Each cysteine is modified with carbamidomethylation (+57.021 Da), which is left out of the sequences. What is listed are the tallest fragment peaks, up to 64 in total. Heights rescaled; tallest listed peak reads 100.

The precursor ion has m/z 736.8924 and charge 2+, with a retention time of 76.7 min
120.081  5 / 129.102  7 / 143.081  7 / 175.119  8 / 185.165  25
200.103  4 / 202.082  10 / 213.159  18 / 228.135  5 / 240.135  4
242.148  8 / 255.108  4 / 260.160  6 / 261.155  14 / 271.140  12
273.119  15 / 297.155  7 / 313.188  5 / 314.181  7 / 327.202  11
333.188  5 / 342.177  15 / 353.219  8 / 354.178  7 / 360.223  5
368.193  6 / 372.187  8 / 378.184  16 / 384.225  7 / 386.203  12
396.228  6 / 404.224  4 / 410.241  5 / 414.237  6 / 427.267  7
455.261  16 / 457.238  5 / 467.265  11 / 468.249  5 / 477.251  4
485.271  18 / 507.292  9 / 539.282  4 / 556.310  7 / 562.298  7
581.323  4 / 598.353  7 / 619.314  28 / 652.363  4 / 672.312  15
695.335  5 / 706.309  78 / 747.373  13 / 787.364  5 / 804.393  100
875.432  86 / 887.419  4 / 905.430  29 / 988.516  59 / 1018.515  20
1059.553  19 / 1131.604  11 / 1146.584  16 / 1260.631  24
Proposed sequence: AAAGALITNTNSQP[+15.9949]K (medium)
Neutral mass: 1471.770 Da
Ions assigned: 260.160 y(2)+; 905.430 y(8)+; 1018.515 y(9)+; 1131.604 y(10)+; 143.081 b(2)+; 271.140 b(4)+; 342.177 b(5)+; 455.261 b(6)+; 129.102 y(1)-H2O+; 242.148 y(2)-H2O+; 457.238 y(4)-H2O+; 787.364 y(7)-NH3+; 887.419 y(8)-H2O+; 314.181 a(5)+; 427.267 a(6)+; 200.103 int AAG; 313.188 int AGAL

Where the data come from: Experimental condition: organism: Synechococcus; treatment: cyanophage infection. Peptides were generated by digestion with trypsin. Instrument: Q Exactive; fragmentation: HCD.